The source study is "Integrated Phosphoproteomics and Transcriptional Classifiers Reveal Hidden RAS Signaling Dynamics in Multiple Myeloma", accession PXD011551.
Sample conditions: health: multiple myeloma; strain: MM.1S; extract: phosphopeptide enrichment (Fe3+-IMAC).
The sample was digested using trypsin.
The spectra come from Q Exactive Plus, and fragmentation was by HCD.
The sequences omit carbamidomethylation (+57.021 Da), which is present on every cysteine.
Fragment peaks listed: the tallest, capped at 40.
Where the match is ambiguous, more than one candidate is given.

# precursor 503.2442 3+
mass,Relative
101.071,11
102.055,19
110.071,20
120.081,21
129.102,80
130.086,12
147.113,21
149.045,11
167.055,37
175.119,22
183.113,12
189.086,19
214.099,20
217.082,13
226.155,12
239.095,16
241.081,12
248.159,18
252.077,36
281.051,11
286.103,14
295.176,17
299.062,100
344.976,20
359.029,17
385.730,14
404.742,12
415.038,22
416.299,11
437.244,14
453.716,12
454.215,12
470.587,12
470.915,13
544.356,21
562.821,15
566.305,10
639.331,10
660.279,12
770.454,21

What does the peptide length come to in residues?
It contains 12 residues.

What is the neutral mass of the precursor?
Multiplying (m/z − 1.00728) by 3 gives a neutral mass of 1506.711 Da.

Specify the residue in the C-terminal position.
K, lysine.

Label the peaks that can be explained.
[(101.071, "immonium Q"), (102.055, "immonium E"), (129.102, "y1-H2O"), (130.086, "y1-NH3"), (147.113, "y1"), (189.086, "a2"), (217.082, "b2"), (286.103, "b3-H3PO4"), (385.730, "y6^2"), (416.299, "y3"), (470.587, "precursor-H3PO4^3"), (544.356, "y4"), (562.821, "y9^2"), (770.454, "y6")]

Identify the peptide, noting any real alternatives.
SES[Phospho]PKEPEQLRK, 95%

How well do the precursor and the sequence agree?
m/z (calc) = 503.2433; error = +1.9 ppm.

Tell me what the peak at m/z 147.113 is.
m/z 147.113 is labelled y1, which refers to the last residue (K), charge 1+.